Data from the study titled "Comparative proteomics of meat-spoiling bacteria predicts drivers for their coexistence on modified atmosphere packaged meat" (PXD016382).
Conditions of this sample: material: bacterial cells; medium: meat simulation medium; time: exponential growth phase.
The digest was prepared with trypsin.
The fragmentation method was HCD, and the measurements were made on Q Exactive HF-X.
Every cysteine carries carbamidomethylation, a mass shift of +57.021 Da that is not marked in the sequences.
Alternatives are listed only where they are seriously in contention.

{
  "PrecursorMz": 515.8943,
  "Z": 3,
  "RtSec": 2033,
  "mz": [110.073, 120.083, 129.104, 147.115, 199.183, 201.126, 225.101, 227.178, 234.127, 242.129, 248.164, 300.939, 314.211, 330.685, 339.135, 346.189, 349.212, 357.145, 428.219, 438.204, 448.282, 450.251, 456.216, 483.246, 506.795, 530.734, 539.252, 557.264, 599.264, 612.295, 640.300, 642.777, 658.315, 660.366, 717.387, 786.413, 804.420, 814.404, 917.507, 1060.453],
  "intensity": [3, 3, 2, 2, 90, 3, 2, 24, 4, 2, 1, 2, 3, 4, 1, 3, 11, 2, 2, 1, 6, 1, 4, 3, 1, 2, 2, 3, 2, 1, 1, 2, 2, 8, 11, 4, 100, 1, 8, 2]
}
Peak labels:
346.19 → y3 +GNR
483.25 → y4 +H
242.13 → y4++
612.30 → y5 +E
1060.45 → y9
530.73 → y9++
599.26 → y10++ +H
642.78 → y11++ +S
234.13 → a2
110.07 → imm H
120.08 → imm F
Interpretation: NFSHGDFEEHGNR
ID confidence: fairly high
Modifications: none
Theoretical neutral mass: 1544.6393 Da
Share of listed intensity explained: 8%
Protein match: Pyruvate kinase (pyk, A0A2R8A0K1)
Residues: 34-46
Taxon: Carnobacterium divergens
Peptide ends: one end was not made by the enzyme